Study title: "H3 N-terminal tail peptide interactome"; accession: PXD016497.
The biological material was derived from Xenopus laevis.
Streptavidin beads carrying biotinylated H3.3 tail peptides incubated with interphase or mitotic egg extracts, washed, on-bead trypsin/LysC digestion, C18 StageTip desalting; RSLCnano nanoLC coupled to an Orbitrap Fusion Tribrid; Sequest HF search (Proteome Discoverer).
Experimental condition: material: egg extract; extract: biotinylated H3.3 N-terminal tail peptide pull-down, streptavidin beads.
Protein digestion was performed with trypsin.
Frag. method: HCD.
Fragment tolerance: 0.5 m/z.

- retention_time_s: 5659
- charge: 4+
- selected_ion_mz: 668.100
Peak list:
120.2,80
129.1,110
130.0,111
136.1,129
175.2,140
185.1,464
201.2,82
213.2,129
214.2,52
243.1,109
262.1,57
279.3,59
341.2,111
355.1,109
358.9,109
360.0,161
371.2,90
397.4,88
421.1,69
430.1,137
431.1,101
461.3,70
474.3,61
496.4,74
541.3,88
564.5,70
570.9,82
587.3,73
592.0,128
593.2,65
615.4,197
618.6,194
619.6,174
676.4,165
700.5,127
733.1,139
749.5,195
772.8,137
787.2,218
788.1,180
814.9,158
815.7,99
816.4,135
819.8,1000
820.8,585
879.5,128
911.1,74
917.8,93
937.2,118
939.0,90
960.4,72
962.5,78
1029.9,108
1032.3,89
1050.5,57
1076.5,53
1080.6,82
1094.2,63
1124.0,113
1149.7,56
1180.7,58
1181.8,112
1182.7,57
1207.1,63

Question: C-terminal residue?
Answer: Arginine, i.e. R.

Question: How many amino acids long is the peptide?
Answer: It has 23 residues.

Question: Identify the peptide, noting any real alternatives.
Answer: IVPDGEWDKFMDALREPLPATIR
Estimated probability: 99%

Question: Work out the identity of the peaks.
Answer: 120.2 is Imm-F | 175.2 is y1+ | 185.1 is a2+ | 213.2 is b2+ | 279.3 is y5++ | 371.2 is y3-H2O+ | 676.4 is y12++ | 733.1 is y13-H2O++ | 749.5 is y7-H2O+ or y19+++ | 819.8 is y21+++ | 879.5 is y15++ or y8-NH3+ | 937.2 is y16++ | 1029.9 is y17++ | 1180.7 is y20++

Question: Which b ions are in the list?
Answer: b2.

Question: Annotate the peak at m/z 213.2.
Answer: At m/z 213.2 the ion is b2+, which denotes the first 2 residues (IV), charge 1+.

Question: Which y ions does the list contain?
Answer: y1, y5, y12, y16, y17, y20 and y21.

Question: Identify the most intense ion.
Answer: The peak at m/z 819.8 is y21+++: the last 21 residues (PDGEWDKFMDALREPLPATIR), charge 3+.